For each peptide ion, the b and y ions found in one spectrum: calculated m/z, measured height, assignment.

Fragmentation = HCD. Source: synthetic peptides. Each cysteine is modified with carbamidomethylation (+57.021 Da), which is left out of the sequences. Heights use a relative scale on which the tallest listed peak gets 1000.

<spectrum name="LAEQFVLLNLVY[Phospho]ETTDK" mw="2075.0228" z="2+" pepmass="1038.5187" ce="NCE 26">
<mass>185.13 314.17 442.23 464.24 589.30 593.28 688.37 801.45 836.31 914.53 935.38 1028.58 1048.46 1141.66 1162.50 1275.59 1388.67 1487.74 1634.81</mass>
<abundance>50 70 160 50 310 160 500 360 520 250 290 80 320 60 1000 990 940 450 270</abundance>
<ion>"b2" "b3" "b4" "y4" "b5" "y5" "b6" "b7" "y6" "b8" "y7" "b9" "y8" "b10" "y9" "y10" "y11" "y12" "y13"</ion>
</spectrum>

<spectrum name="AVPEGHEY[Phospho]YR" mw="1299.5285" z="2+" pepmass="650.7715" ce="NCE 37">
<mass>171.11 175.12 338.18 424.16 452.67 517.19 565.72 581.21 615.25 710.25 847.31 904.33 1033.38 1130.43</mass>
<abundance>70 170 70 350 380 190 1000 290 10 520 250 840 210 410</abundance>
<ion>"b2" "y1" "y2" "y5++" "y6++" "y7++" "y8++" "y3" "y9++" "y4" "y5" "y6" "y7" "y8"</ion>
</spectrum>

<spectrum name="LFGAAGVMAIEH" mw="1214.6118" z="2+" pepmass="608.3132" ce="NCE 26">
<mass>156.08 261.16 285.12 318.18 389.22 398.20 414.21 460.26 469.24 551.77 600.28 616.35 699.35 756.37 827.41 898.45 955.47 1102.54</mass>
<abundance>170 330 120 340 140 80 20 90 140 150 260 30 90 520 450 110 1000 120</abundance>
<ion>"y1" "b2" "y2" "b3" "b4" "y3" "y8++" "b5" "y4" "y11++" "y5" "b7" "y6" "y7" "y8" "y9" "y10" "y11"</ion>
</spectrum>

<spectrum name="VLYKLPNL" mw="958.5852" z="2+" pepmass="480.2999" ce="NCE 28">
<mass>132.10 213.16 246.14 343.20 357.73 376.22 414.75 430.77 456.28 504.32 584.38 617.40 714.45 747.44 828.50 860.52</mass>
<abundance>80 370 40 700 10 30 10 30 210 40 140 130 20 1000 70 200</abundance>
<ion>"y1" "b2" "y2" "y3" "b6++" "b3" "b7++" "y7++" "y4" "b4" "y5" "b5" "b6" "y6" "b7" "y7"</ion>
</spectrum>

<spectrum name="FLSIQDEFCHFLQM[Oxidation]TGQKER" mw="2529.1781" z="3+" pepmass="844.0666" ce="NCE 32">
<mass>175.12 261.16 304.16 348.19 432.26 433.21 589.33 617.34 695.85 718.38 775.86 849.40 865.42 913.92 971.43 985.94 993.48 1035.46 1092.00 1106.56 1135.52 1192.06 1253.63 1277.56 1390.69</mass>
<abundance>200 520 50 370 60 30 30 140 100 160 100 120 120 250 460 30 160 470 180 140 1000 80 120 50 90</abundance>
<ion>"y1" "b2" "y2" "b3" "y3" "y7++" "b5" "y5" "y11++" "y6" "y12++" "y13++" "y7" "y14++" "y15++" "b16++" "y8" "y16++" "y17++" "y9" "y18++" "y19++" "y10" "b10" "y11"</ion>
</spectrum>

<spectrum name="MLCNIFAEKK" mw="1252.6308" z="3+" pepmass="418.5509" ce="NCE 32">
<mass>147.11 245.13 275.21 311.68 404.25 405.16 425.25 475.29 505.26 519.21 561.80 622.36 632.29 735.44 849.48 1009.51</mass>
<abundance>1000 160 400 50 120 140 50 520 180 130 70 550 100 100 200 70</abundance>
<ion>"y1" "b2" "y2" "y5++" "y3" "b3" "y7++" "y4" "y8++" "b4" "y9++" "y5" "b5" "y6" "y7" "y8"</ion>
</spectrum>

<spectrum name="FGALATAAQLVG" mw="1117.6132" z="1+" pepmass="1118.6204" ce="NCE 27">
<mass>175.11 276.13 288.19 389.22 416.25 460.26 487.29 561.30 632.34 703.38 730.41 831.44 843.49 944.52 1043.59</mass>
<abundance>10 60 10 70 30 190 10 160 340 400 40 770 40 1000 370</abundance>
<ion>"y2" "b3" "y3" "b4" "y4" "b5" "y5" "b6" "b7" "b8" "y8" "b9" "y9" "b10" "b11"</ion>
</spectrum>

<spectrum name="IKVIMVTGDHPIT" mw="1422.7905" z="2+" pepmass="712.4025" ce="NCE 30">
<mass>120.07 233.15 242.19 330.20 341.25 454.34 467.26 547.80 585.38 596.33 652.87 655.86 684.45 740.36 785.50 839.43 957.54 970.47 1083.55 1094.60 1182.62 1310.71</mass>
<abundance>30 30 1000 380 910 150 160 100 120 100 150 250 100 420 50 400 70 680 730 190 860 20</abundance>
<ion>"y1" "y2" "b2" "y3" "b3" "b4" "y4" "b10++" "b5" "b11++" "b12++" "y12++" "b6" "y7" "b7" "y8" "b9" "y9" "y10" "b10" "y11" "y12"</ion>
</spectrum>

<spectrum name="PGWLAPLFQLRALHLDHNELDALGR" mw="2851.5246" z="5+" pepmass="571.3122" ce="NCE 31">
<mass>155.08 175.12 208.63 232.14 341.16 345.22 416.26 418.21 444.23 454.24 512.76 525.28 531.29 534.31 570.28 577.31 615.00 622.33 626.82 644.37 656.03 657.69 694.05 706.71 732.43 735.42 737.06 744.41 751.89 773.42 776.76 800.44 838.13 857.50 865.46 887.46 922.00 1024.52 1059.56 1139.54 1252.63</mass>
<abundance>194 92 20 275 561 326 592 20 31 439 173 623 1000 31 41 31 51 71 82 367 71 163 61 469 31 92 102 214 31 133 765 235 82 20 20 153 31 71 31 71 31</abundance>
<ion>"b2" "y1" "y4++" "y2" "b3" "y3" "y4" "y11+++" "y8++" "b4" "y9++" "b5" "y5" "b14+++" "y10++" "y15+++" "y16+++" "b6" "y11++" "y6" "b17+++" "y17+++" "b18+++" "y18+++" "b13++" "b7" "b19+++" "y19+++" "y13++" "y7" "y20+++" "y21+++" "y22+++" "b15++" "y15++" "y8" "y16++" "y9" "y18++" "y10" "y11"</ion>
</spectrum>

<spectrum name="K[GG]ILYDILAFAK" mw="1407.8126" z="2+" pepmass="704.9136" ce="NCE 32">
<mass>147.11 218.15 356.23 365.22 436.26 469.31 487.29 522.81 549.34 632.38 662.42 747.40 777.45 860.49 940.51 973.57 1044.61 1053.60 1166.68 1191.68 1262.71</mass>
<abundance>100 170 250 250 250 250 20 20 140 40 130 40 200 90 460 40 80 1000 140 20 10</abundance>
<ion>"y1" "y2" "b2" "y3" "y4" "b3" "b7++" "b8++" "y5" "b4" "y6" "b5" "y7" "b6" "y8" "b7" "b8" "y9" "y10" "b9" "b10"</ion>
</spectrum>

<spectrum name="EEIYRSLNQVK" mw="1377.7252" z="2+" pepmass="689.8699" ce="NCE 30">
<mass>147.11 246.18 259.09 488.28 560.83 567.28 625.35 891.46 1005.50 1133.56 1232.63</mass>
<abundance>930 390 370 150 390 390 450 160 540 1000 690</abundance>
<ion>"y1" "y2" "b2" "y4" "y9++" "b9++" "y10++" "b7" "b8" "b9" "b10"</ion>
</spectrum>